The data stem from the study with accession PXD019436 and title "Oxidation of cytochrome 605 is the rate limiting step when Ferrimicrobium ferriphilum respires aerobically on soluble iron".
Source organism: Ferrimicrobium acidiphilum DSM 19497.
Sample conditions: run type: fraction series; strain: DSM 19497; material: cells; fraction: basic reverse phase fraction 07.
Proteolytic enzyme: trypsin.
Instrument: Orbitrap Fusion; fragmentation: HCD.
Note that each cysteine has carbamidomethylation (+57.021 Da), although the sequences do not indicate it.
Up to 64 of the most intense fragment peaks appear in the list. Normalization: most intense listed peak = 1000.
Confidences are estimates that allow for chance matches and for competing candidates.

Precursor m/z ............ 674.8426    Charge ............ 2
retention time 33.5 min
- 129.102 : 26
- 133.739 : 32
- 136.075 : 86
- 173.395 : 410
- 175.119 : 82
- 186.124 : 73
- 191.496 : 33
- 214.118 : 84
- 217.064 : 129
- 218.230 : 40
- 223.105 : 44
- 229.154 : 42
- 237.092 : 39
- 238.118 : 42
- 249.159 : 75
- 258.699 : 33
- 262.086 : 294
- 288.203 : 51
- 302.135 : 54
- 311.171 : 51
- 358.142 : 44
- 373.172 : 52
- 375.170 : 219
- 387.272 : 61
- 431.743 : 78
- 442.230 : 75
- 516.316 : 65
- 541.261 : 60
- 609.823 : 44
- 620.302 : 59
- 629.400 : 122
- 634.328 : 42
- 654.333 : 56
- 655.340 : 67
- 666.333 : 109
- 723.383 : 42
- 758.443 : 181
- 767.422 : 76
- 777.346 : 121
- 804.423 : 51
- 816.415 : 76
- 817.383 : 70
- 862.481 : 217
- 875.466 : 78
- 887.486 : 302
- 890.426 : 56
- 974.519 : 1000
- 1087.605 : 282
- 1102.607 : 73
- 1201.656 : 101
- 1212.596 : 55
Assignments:
m/z 175.119: y1 +R
m/z 288.203: y2 +I
m/z 387.272: y3 +V
m/z 516.316: y4 +E
m/z 629.400: y5 +L
m/z 758.443: y6 +E
m/z 887.486: y7 +E
m/z 974.519: y8 +S
m/z 1087.605: y9 +L
m/z 1201.656: y10 +N
m/z 262.086: b2 +M[+15.9949]N
m/z 375.170: b3 +L
m/z 311.171: b3-CH4SO
m/z 358.142: b3-NH3
m/z 666.333: precursor-NH3 2+
Proposed sequence: M[+15.9949]NLSEELEVIR [99%]
Calculated mass: 1347.6704 Da | Bonds covered: 10 of 10 | Source protein: SPBc2 prophage-derived glycosyltransferase SunS (sunS1, A0A0D8FWE2) | Position in protein: 1-11 | Organism: Ferrimicrobium acidiphilum | Order taken from the database: none